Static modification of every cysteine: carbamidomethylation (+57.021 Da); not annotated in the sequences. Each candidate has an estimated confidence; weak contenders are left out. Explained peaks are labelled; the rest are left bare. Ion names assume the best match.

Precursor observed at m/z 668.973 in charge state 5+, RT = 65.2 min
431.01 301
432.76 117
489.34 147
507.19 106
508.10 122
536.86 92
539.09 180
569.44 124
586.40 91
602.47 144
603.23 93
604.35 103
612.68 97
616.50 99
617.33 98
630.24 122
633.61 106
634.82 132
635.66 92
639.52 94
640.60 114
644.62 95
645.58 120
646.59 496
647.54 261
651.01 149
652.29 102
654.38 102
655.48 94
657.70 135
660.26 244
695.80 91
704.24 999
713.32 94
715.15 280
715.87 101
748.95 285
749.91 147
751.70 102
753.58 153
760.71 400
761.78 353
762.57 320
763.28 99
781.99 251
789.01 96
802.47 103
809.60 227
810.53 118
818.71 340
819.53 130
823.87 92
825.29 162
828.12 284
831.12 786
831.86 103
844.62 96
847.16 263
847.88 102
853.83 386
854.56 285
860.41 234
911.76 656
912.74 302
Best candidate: no peptide assigned
Measured neutral mass: 3339.829 Da

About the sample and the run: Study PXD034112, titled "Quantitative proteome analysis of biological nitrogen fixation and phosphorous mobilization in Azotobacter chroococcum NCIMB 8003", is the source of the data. Sample details: organism: Azotobacter chroococcum; strain: NCIMB 8003; material: cells. Proteolysis: trypsin. Mass spectrometer: Orbitrap Fusion. Fragmentation method: CID. Fragment masses are of low resolution, good to about 0.5 m/z.